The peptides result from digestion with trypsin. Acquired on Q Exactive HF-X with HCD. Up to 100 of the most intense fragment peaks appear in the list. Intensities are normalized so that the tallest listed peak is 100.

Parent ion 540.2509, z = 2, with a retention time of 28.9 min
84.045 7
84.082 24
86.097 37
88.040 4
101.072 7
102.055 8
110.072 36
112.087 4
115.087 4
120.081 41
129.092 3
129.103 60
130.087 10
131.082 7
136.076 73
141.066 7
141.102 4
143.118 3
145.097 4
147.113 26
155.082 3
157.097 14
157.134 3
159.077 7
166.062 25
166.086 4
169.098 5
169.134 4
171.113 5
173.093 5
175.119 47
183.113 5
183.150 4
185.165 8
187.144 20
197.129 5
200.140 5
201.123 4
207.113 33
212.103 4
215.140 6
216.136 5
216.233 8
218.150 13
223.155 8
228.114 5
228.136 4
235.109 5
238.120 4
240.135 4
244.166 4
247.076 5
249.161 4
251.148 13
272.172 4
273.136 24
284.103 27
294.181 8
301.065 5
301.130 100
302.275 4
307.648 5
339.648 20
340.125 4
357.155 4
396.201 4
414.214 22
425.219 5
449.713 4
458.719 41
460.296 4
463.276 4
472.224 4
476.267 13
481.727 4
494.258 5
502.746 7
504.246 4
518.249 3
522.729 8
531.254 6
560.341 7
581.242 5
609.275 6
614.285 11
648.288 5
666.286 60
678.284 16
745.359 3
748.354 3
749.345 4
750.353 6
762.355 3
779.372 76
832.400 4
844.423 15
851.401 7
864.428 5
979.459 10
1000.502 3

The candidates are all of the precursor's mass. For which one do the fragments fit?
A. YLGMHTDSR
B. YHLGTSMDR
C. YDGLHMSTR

YHLGTSMDR, labeled B.

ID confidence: 0.98
Annotated peaks: y1 at 175.12, y6 at 666.29, y7 at 779.37, y8++ at 458.72, b2 at 301.13, b3 at 414.21, y8-H2O++ at 449.71, b3-H2O at 396.20, a2 at 273.14, int(GT-CO) at 131.08, int(GT-H2O) at 141.07, int(LG-CO) at 143.12, int(GT) at 159.08, int(LG) at 171.11, int(HL-CO) at 223.16, int(MD) at 247.08, int(HL) at 251.15, immonium L/I at 86.10, immonium D at 88.04, immonium H at 110.07, immonium R-NH3 at 112.09, immonium Y at 136.08